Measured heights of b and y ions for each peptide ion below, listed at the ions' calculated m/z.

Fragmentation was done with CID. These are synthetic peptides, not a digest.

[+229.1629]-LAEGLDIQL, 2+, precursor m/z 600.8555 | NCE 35
260.16,"29" (y2+)
343.25,"8" (b1+)
373.24,"6" (y3+)
414.29,"27" (b2+)
488.27,"31" (y4+)
543.33,"22" (b3+)
658.38,"2" (y6+)
713.44,"27" (b5+)
787.42,"6" (y7+)
828.47,"73" (b6+)
858.46,"2" (y8+)
941.55,"100" (b7+)
1069.61,"4" (b8+)

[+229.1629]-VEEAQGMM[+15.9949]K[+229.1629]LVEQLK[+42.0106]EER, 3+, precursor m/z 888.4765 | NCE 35
302.16,"5" (y4++)
304.16,"31" (y2+)
329.24,"29" (b1+)
358.70,"4" (y5++)
422.73,"3" (y6++)
433.20,"17" (y3+)
458.28,"40" (b2+)
536.79,"2" (y8++)
587.32,"47" (b3+)
593.33,"5" (y9++)
603.31,"21" (y4+)
658.36,"27" (b4+)
716.39,"29" (y5+)
739.89,"18" (b9++)
771.96,"47" (y10++)
786.42,"44" (b5+)
796.43,"48" (b10++)
843.44,"79" (b6+)
844.45,"85" (y6+)
845.97,"100" (b11++)
910.49,"41" (b12++)
939.50,"20" (y13++)
973.49,"63" (y7+)
974.48,"84" (b7+)
1003.53,"13" (y14++)
1031.06,"30" (b14++)
1039.05,"49" (y15++)
1072.56,"71" (y8+)
1103.57,"35" (y16++)
1116.11,"36" (b15++)
1121.52,"8" (b8+)
1168.10,"68" (y17++)
1180.63,"52" (b16++)
1185.65,"78" (y9+)
1245.16,"51" (b17++)
1542.91,"5" (y10+)
1689.94,"1" (y11+)
1690.93,"1" (b11+)
1820.98,"1" (y12+)

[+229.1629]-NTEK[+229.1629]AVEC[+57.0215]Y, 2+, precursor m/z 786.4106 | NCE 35
342.11,"4" (y2+)
344.21,"8" (b1+)
445.26,"7" (b2+)
466.28,"17" (b4++)
471.15,"1" (y3+)
501.80,"35" (b5++)
551.34,"52" (b6++)
570.22,"2" (y4+)
574.30,"18" (b3+)
614.81,"2" (y8++)
615.86,"100" (b7++)
641.26,"2" (y5+)
695.87,"51" (b8++)
931.56,"6" (b4+)
998.52,"15" (y6+)
1002.60,"7" (b5+)
1101.67,"17" (b6+)
1127.56,"5" (y7+)
1228.61,"8" (y8+)
1230.71,"10" (b7+)

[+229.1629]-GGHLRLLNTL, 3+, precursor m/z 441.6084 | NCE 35
132.10,"2" (y1+)
233.15,"5" (y2+)
241.14,"3" (b3++)
297.68,"1" (b4++)
347.19,"2" (y3+)
375.73,"6" (b5++)
432.27,"5" (b6++)
481.27,"2" (b3+)
488.82,"21" (b7++)
545.84,"56" (b8++)
596.36,"100" (b9++)

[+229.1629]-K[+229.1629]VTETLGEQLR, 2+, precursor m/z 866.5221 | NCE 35
288.20,"2" (y2+)
416.26,"37" (y3+)
473.25,"14" (y8++)
509.32,"6" (b5++)
545.30,"4" (y4+)
565.86,"8" (b6++)
587.43,"59" (b1+)
594.37,"12" (b7++)
602.33,"24" (y5+)
658.89,"33" (b8++)
686.50,"25" (b2+)
715.41,"18" (y6+)
722.92,"100" (b9++)
779.47,"51" (b10++)
787.54,"51" (b3+)
816.46,"84" (y7+)
916.59,"43" (b4+)
945.50,"12" (y8+)
1017.63,"20" (b5+)
1046.55,"37" (y9+)
1130.72,"22" (b6+)
1145.62,"57" (y10+)
1187.74,"12" (b7+)
1316.78,"65" (b8+)
1444.84,"24" (b9+)
1557.93,"31" (b10+)

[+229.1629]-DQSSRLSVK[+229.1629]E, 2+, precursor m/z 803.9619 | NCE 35
345.20,"10" (b1+)
458.76,"4" (b6++)
473.26,"2" (b2+)
480.81,"1" (y6++)
505.32,"9" (y2+)
524.32,"2" (y7++)
560.29,"4" (b3+)
567.84,"3" (y8++)
604.39,"5" (y3+)
631.87,"100" (y9++)
647.32,"3" (b4+)
691.42,"10" (y4+)
730.44,"40" (b9++)
916.50,"5" (b6+)
1003.54,"2" (b7+)
1047.64,"2" (y7+)
1102.61,"3" (b8+)
1134.67,"2" (y8+)
1262.73,"6" (y9+)

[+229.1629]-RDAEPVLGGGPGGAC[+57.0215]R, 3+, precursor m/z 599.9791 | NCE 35
175.12,"2" (y1+)
193.64,"2" (b1++)
251.15,"15" (b2++)
286.67,"6" (b3++)
309.14,"22" (y6++)
335.15,"2" (y2+)
337.66,"27" (y7++)
351.19,"60" (b4++)
366.17,"1" (y8++)
386.27,"2" (b1+)
394.68,"6" (y9++)
399.72,"35" (b5++)
406.19,"3" (y3+)
449.25,"74" (b6++)
451.22,"9" (y10++)
463.21,"10" (y4+)
500.75,"3" (y11++)
501.30,"4" (b2+)
505.80,"100" (b7++)
520.23,"20" (y5+)
534.31,"42" (b8++)
549.28,"10" (y12++)
562.82,"19" (b9++)
572.34,"19" (b3+)
591.33,"33" (b10++)
617.28,"33" (y6+)
639.85,"4" (b11++)
668.36,"10" (b12++)
674.30,"15" (y7+)
696.88,"9" (b13++)
701.38,"15" (b4+)
706.83,"2" (y15++)
731.33,"26" (y8+)
732.39,"16" (b14++)
788.35,"91" (y9+)
798.43,"3" (b5+)
812.41,"6" (b15++)
897.50,"27" (b6+)
901.43,"29" (y10+)
1000.50,"1" (y11+)
1010.58,"7" (b7+)
1067.60,"3" (b8+)
1097.55,"19" (y12+)
1124.63,"3" (b9+)
1181.65,"4" (b10+)
1297.63,"3" (y14+)

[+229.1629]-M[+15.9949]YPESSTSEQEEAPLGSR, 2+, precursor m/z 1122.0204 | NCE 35
319.17,"1" (y3+)
377.21,"16" (b1+)
432.26,"3" (y4+)
529.31,"48" (y5+)
540.27,"30" (b2+)
600.35,"88" (y6+)
601.79,"4" (y11++)
729.39,"39" (y7+)
766.36,"23" (b4+)
852.39,"7" (y16++)
853.40,"9" (b5+)
858.43,"20" (y8+)
933.92,"20" (y17++)
940.43,"7" (b6+)
986.49,"42" (y9+)
1041.48,"10" (b7+)
1128.51,"1" (b8+)
1202.56,"23" (y11+)
1257.55,"20" (b9+)
1303.61,"14" (y12+)
1385.61,"9" (b10+)
1390.64,"19" (y13+)
1477.68,"52" (y14+)
1514.65,"16" (b11+)
1606.72,"6" (y15+)
1643.69,"28" (b12+)
1703.77,"100" (y16+)
1714.73,"20" (b13+)
1866.84,"26" (y17+)
1924.87,"3" (b15+)